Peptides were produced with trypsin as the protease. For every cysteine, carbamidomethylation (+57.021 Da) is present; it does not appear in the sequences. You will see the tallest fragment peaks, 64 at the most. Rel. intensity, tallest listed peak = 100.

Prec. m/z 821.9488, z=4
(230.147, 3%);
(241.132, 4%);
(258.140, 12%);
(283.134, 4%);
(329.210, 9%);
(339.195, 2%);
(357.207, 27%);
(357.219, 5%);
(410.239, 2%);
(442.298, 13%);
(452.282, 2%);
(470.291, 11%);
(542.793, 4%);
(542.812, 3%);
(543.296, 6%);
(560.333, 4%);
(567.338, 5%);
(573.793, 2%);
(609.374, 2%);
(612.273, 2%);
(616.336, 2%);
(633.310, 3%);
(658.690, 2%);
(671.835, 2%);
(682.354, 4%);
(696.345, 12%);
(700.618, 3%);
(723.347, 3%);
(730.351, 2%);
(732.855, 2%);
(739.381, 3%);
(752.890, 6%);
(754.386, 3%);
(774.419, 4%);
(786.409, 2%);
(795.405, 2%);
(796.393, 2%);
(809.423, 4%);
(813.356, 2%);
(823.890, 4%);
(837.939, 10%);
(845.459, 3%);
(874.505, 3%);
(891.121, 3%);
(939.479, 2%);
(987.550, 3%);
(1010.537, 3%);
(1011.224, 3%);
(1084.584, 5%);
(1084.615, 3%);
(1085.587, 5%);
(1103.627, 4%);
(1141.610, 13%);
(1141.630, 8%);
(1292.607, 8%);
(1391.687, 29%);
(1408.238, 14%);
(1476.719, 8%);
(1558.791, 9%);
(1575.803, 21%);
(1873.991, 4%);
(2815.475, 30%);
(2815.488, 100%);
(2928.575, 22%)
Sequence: SGIVLPGQAQEKPQQAEVIAVGPGGVVDGKEVK
Assignment confidence: toss-up
Ions assigned: 230.147 a3 | 258.140 b3 | 357.219 b4 | 410.239 int(PGGVV) | 452.282 b5-H2O | 470.291 b5 | 542.812 y11 2+ | 560.333 y5 | 987.550 y10 | 1084.615 y11 | 1141.630 y12 | 1408.238 y28 2+ | 2815.488 y28 | 2928.575 y29